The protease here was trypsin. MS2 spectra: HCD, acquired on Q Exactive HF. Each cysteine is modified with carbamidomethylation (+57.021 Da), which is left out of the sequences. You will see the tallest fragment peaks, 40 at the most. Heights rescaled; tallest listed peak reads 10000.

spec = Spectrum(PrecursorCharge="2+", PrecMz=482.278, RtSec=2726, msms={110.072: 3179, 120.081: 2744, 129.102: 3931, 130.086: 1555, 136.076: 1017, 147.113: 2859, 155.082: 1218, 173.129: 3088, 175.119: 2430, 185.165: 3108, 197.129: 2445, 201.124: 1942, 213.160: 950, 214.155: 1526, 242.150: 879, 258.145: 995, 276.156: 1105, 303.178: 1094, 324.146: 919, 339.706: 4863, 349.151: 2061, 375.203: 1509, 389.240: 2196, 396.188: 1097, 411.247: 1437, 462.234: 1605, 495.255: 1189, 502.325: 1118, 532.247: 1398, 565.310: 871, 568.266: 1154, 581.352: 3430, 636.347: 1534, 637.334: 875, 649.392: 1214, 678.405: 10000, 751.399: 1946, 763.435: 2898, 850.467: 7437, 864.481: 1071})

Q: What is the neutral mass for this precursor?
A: (m/z − 1.00728) × 2 = 962.541 Da.

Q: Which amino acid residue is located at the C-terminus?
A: Lysine, written K.

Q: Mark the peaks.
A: 147.113 y1 | 276.156 y2 | 389.240 y3 | 502.325 y4 | 649.392 y5 | 763.435 y6 | 850.467 y7 | 201.124 b2 | 462.234 b4 | 129.102 y1-H2O | 130.086 y1-NH3 | 258.145 y2-H2O | 173.129 a2 | 349.151 int. SNF | 375.203 int. NFL | 120.081 Imm-F

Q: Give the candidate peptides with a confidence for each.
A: ISNFLLEK (prob. 0.99)

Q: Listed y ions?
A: y1, y2, y3, y4, y5, y6 and y7.

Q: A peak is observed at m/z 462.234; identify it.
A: m/z 462.234 is b4: the first 4 residues (ISNF), charge 1+.

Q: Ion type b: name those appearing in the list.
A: b2 and b4.